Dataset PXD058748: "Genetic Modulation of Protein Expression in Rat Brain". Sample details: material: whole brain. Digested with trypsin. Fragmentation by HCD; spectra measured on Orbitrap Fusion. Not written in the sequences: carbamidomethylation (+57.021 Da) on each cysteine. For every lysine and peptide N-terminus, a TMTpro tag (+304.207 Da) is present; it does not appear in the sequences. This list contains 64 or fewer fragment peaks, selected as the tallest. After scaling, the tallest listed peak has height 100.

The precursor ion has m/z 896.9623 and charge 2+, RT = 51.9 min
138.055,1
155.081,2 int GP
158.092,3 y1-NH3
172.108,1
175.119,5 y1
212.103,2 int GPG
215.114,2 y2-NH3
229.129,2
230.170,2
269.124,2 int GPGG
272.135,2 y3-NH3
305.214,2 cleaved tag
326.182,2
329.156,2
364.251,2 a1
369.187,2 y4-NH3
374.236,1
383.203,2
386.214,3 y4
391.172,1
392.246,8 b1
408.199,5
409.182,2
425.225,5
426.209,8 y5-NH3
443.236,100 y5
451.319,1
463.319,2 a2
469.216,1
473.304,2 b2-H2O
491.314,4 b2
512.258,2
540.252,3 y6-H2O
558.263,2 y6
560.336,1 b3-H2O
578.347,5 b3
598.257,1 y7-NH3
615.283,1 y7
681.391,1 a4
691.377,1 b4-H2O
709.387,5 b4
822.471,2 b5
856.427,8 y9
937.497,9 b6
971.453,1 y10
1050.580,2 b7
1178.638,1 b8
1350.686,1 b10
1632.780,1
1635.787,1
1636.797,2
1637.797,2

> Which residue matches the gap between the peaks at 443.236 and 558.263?
Gap of 115.027 observed, consistent with residue mass 115.027 for aspartate (D).

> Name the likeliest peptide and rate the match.
1. SVSMLDLQGDGPGGR, 99%

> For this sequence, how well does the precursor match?
The deviation from the calculated m/z of 896.9628 is -0.5 ppm.

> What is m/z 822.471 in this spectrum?
m/z 822.471: b5, the first 5 residues (SVSML), charge 1+.